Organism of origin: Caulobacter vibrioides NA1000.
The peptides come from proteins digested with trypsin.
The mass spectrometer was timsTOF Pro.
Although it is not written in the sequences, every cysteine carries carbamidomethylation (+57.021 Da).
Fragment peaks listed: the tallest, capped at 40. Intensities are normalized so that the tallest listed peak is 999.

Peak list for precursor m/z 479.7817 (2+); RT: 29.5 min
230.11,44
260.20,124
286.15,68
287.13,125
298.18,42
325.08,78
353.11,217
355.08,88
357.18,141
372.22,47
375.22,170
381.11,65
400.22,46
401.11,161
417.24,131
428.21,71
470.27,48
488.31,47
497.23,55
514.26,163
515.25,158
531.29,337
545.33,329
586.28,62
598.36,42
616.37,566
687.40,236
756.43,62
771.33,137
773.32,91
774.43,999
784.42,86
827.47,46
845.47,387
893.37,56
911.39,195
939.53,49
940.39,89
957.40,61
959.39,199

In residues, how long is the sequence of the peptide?
Number of residues: 10.

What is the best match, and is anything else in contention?
LASAAGLDLK (0.99)

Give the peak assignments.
{"260.20": "y2", "375.22": "y3", "488.31": "y4", "545.33": "y5", "616.37": "y6", "687.40": "y7", "774.43": "y8", "845.47": "y9", "598.36": "y6-H2O", "756.43": "y8-H2O", "827.47": "y9-H2O", "230.11": "internal ASA", "287.13": "internal SAAG", "357.18": "internal AGLD"}

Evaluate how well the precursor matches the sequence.
By calculation the m/z is 479.7820, which means an error of -0.7 ppm.

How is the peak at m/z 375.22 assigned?
The signal at m/z 375.22 is annotated y3: the last 3 residues (DLK), charge 1+.

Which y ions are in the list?
y2, y3, y4, y5, y6, y7, y8 and y9.

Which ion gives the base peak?
That's y8 at m/z 774.43, in other words the last 8 residues (SAAGLDLK), charge 1+.